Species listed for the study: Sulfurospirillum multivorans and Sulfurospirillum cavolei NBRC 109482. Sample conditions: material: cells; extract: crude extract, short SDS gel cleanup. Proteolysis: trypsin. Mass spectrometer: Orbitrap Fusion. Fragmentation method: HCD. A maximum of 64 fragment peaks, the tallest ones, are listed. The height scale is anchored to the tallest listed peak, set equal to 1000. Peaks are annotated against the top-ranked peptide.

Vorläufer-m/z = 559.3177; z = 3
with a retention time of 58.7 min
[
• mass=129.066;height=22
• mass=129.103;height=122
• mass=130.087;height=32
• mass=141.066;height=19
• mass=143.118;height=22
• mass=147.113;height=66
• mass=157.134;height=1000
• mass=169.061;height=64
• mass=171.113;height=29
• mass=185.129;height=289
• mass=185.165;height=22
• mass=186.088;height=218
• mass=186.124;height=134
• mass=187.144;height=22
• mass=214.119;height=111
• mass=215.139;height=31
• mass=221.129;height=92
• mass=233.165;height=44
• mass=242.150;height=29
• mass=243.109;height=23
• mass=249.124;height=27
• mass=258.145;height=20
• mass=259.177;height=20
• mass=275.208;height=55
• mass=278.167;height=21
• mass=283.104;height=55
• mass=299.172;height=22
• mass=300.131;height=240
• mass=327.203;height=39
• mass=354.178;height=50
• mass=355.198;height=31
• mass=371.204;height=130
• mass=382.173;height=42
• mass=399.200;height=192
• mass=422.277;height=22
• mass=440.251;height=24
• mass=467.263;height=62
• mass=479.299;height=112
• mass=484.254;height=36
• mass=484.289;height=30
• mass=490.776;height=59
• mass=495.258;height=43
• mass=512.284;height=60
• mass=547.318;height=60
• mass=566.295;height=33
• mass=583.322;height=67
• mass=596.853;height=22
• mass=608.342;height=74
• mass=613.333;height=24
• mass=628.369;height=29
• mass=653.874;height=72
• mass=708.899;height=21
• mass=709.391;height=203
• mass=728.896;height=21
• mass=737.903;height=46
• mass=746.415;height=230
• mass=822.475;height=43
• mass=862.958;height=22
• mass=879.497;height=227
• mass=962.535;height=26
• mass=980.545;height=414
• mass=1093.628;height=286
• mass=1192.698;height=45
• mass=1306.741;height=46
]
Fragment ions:
129.103 → y1-H2O
130.087 → y1-NH3
143.118 → int(LG-CO)
147.113 → y1
157.134 → a2
171.113 → int(LG)
185.129 → b2
186.088 → int(GQ)
186.124 → int(NV-CO)
187.144 → int(IT-CO)
214.119 → int(NV)
215.139 → int(IT)
242.150 → b3
243.109 → int(QN)
275.208 → y2
299.172 → int(LGQ)
300.131 → int(GQN)
327.203 → int(NVI)
355.198 → y6(2+)
399.200 → int(GQNV)
422.277 → y3
440.251 → y8(2+)
479.299 → y4
484.254 → b5
490.776 → y9(2+)
547.318 → y10(2+)
566.295 → b6-NH3
583.322 → b6
596.853 → y11(2+)
608.342 → y5
653.874 → y12(2+)
708.899 → y13-H2O(2+)
709.391 → y6
737.903 → y14-NH3(2+)
746.415 → y14(2+)
822.475 → y7
879.497 → y8
962.535 → y9-H2O
980.545 → y9
1093.628 → y10
1192.698 → y11
1306.741 → y12
Assignment: ALGQNVITGLTEGFKK (0.99)
Molecular formula: C75H126N20O23
Calculated monoisotopic mass: 1674.9305 Da
Error: +0.5 ppm
Share of listed intensity explained: 84%
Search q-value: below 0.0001
Source protein: Large ribosomal subunit protein uL6 (rplF, A0AA86E0H0)
Precursor neutral mass: 1674.931 Da